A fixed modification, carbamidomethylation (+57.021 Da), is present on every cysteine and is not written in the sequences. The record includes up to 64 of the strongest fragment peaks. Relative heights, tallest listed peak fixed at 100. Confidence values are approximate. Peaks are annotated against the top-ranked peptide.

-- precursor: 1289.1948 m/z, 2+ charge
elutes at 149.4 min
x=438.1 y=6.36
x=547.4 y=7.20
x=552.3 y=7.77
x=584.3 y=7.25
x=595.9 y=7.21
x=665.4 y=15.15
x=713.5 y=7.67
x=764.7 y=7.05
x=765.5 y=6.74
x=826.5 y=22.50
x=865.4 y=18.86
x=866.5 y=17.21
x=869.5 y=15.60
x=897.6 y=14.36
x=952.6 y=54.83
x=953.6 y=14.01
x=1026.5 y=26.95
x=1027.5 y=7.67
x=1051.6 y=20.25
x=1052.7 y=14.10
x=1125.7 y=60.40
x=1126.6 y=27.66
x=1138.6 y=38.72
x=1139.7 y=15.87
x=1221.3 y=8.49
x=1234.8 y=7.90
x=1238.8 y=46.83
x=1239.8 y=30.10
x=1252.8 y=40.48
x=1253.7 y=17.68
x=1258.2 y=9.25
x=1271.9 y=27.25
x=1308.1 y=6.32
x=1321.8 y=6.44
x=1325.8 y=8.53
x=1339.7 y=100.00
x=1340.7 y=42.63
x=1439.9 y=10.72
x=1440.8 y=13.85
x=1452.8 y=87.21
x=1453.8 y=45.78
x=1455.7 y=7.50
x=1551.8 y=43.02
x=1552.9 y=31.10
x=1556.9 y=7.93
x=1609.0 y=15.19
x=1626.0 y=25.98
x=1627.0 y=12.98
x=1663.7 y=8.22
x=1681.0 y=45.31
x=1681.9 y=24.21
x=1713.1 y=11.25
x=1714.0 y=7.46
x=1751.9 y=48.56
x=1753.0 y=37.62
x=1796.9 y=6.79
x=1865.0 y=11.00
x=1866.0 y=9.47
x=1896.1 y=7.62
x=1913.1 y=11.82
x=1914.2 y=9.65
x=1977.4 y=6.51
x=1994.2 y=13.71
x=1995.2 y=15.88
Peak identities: y4 at 552.3, y5 +I at 665.4, y7 +TV at 865.4, y8 +S at 952.6, y9 +V at 1051.6, y10 +S at 1138.6, y11 +N at 1252.8, y12 +S at 1339.7, y13 +L at 1452.8, y14 +V at 1551.8, y15 +E at 1681.0, y16 +A at 1751.9, y17 +I at 1865.0, y18 +E at 1994.2, b5 at 584.3, b6 +E at 713.5, b7 +I at 826.5, b8 +A at 897.6, b9 +E at 1026.5, b10 +V at 1125.7, b11 +L at 1238.8, b12 +S at 1325.8, b13 +N at 1439.9, b15 +SV at 1626.0, b18 +STV at 1913.1, y11-H2O at 1234.8, y12-H2O at 1321.8, b17-NH3 at 1796.9, b18-NH3 at 1896.1, a8 at 869.5, y8 iso1 at 953.6, b9 iso1 at 1027.5, y9 iso1 at 1052.7, b10 iso1 at 1126.6, y10 iso1 at 1139.7, b11 iso1 at 1239.8, y11 iso1 at 1253.7, y12 iso1 at 1340.7, y13 iso1 at 1453.8, y14 iso1 at 1552.9, b15 iso1 at 1627.0, y15 iso1 at 1681.9, y16 iso1 at 1753.0, y17 iso1 at 1866.0, b18 iso1 at 1914.2, y18 iso1 at 1995.2
Leading candidate: KQLVDEIAEVLSNSVSTVIVDYR
How sure: 99%
PTMs: none | Chemical formula: C113H189N29O39 | Intensity explained: 87% | Order taken from the database: K1-D5, T17-V18, V20-R23

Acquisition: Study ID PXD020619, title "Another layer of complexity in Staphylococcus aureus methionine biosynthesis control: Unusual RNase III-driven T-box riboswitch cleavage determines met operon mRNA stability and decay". In terms of species, the sample is from Staphylococcus aureus subsp. aureus str. Newman. Cleaved with trypsin. Peptide fragmentation: CID. Fragments were measured at unit resolution, so match them within 0.5 m/z.